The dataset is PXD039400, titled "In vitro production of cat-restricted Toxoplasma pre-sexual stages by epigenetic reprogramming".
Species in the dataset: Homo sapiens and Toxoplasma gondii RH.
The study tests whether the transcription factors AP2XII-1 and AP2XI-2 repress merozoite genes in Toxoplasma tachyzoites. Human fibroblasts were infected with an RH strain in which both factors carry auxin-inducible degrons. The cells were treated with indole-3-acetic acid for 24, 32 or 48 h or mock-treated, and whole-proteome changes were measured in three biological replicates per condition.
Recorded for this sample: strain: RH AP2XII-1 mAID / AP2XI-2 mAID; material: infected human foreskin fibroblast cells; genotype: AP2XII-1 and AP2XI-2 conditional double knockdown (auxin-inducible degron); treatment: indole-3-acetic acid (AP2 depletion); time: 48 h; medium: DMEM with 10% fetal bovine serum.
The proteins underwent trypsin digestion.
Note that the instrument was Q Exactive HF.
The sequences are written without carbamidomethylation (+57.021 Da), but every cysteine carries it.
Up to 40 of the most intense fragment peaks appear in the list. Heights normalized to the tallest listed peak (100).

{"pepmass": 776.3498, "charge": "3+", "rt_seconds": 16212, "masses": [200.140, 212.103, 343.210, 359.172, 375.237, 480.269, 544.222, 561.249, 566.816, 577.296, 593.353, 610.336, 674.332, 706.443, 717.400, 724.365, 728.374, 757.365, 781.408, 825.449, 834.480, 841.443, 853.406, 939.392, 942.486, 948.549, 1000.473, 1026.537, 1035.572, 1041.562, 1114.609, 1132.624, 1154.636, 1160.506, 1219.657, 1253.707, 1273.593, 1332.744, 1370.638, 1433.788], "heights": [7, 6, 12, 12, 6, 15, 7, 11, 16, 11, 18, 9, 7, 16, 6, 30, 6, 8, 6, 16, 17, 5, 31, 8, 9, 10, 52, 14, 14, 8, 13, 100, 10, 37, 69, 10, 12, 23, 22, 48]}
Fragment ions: 375.237 (y(3)), 577.296 (y(5)), 724.365 (y(6)), 853.406 (y(7)), 939.392 (b(10)-H2O), 1000.473 (y(8)), 1160.506 (y(9)), 1273.593 (y(10)), 1370.638 (y(11))
Match: DAGTFSGSFSPLCFEFSDSLR
Estimated confidence: high, 90%
Modified residues: only the fixed ones
Elemental formula: C103H147N25O35S
Mass error: +2.7 ppm
Explained intensity: 28%
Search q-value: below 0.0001
Source protein: Pyrophosphate--fructose 6-phosphate 1-phosphotransferase (BN1205_067980, B9Q857)
Residues: 1045-1065
Protein's organism: Toxoplasma gondii
Precursor neutral mass: 2326.028 Da
Stretches of unproven order: D1-S10, S17-D18, S19-R21